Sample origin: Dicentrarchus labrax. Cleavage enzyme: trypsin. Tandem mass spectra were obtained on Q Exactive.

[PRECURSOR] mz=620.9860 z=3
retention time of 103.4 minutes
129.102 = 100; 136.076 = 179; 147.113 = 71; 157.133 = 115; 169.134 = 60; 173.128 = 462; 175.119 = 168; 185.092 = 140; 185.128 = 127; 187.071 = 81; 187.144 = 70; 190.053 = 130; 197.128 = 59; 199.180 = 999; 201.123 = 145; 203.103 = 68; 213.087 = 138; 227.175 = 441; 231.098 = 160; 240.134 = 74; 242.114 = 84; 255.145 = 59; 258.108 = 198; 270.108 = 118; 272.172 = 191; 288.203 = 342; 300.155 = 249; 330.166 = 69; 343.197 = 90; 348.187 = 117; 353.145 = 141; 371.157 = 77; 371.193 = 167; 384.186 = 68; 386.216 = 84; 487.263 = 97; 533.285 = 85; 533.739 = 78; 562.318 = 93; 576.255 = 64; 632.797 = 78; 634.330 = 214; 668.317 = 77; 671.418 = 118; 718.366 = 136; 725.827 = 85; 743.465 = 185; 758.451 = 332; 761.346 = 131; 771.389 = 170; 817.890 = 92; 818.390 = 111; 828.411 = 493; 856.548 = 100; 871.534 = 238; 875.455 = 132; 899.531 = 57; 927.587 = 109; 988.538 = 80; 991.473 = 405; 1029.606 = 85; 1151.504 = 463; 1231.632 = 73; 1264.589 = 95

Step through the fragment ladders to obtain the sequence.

For precursor m/z 620.9860 and charge 3+: neutral mass 1859.936 Da.

We read the y series from the C-terminus, starting from water plus a proton (19.018):
y1 175.119: +156.101 = R
y2 272.172: +97.053 = P
y3 386.216: +114.044 = N
y4 533.285: +147.069 = F
y5 634.330: +101.045 = T
y6 771.389: +137.059 = H
y7 828.411: +57.022 = G
y8 991.473: +163.062 = Y
y9 1151.504: +160.031 = C(+57.02)
y10 1264.589: +113.085 = L/I
Intact peptide (MH+) less the final y ion: 596.35 = an unresolved gap

These steps get as far as (596.35 Da)LC(+57.02)YGHTFNPR, leaving the gaps open. L is written for L/I.

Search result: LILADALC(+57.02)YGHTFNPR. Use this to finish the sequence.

- LILADA: calculated 596.353, observed 596.35
Peptide mass: 1859.935 Da (calculated).

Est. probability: 99%
Fragment assignments: 136.076 imm. Y; 157.133 LA-CO internal; 175.119 y1; 185.128 LA internal; 187.071 AD internal; 199.180 a2; 227.175 b2; 255.145 y2-NH3; 258.108 ADA internal; 272.172 y2; 300.155 LAD internal; 371.193 LADA internal; 386.216 y3; 533.285 y4; 576.255 y9++; 632.797 y10++; 634.330 y5; 668.317 y11++; 725.827 y12++; 761.346 y13++; 771.389 y6; 817.890 y14++; 818.390 y14++ isotope; 828.411 y7; 991.473 y8; 1151.504 y9; 1264.589 y10